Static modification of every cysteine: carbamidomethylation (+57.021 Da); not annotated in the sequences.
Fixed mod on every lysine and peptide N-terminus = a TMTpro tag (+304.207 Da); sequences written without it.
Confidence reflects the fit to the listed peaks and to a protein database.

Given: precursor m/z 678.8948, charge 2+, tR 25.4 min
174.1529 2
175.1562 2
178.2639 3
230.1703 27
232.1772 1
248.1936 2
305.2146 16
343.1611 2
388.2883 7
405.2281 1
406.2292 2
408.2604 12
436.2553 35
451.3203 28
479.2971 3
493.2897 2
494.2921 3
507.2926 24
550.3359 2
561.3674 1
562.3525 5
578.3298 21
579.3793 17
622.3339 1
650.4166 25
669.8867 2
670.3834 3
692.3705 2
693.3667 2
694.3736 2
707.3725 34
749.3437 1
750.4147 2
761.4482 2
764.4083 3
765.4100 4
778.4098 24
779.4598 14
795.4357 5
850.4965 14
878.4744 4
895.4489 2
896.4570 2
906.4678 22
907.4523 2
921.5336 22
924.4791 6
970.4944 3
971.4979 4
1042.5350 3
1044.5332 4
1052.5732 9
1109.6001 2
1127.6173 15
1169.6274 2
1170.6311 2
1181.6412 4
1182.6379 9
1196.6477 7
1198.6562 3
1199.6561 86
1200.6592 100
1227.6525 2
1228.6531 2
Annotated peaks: y1 +K (451.3203); y2 +Q (579.3793); y3 +A (650.4166); y4 +E (779.4598); y5 +A (850.4965); y6 +A (921.5336); b1 +M (436.2553); b2 +A (507.2926); b3 +A (578.3298); b4 +E (707.3725); b5 +A (778.4098); b6 +Q (906.4678); y2-H2O (561.3674); y2-NH3 (562.3525); y4-H2O (761.4482); a1 (408.2604); a2 (479.2971); a3 (550.3359); a5 (750.4147); a6 (878.4744); parent-H2O²⁺ (669.8867); parent-NH3²⁺ (670.3834); int. AAEA (343.1611); tag ion (305.2146)
Proposed sequence: MAAEAQK (99%)
Modifications: only the fixed ones; Calculated mass: 1355.7728 Da; Precursor error: +1.6 ppm; Bond coverage: 6 of 6; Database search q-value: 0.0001; Protein: Myosin-7 (Myh7, Q91Z83); Organism: Mus musculus; Residues whose order the peaks leave open: none

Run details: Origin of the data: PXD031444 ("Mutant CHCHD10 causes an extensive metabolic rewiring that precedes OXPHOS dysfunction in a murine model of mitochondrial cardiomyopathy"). This sample is of Mus musculus origin. Proteins were cut into peptides with trypsin. Acquisition details: instrument Orbitrap Fusion Lumos, fragmentation HCD.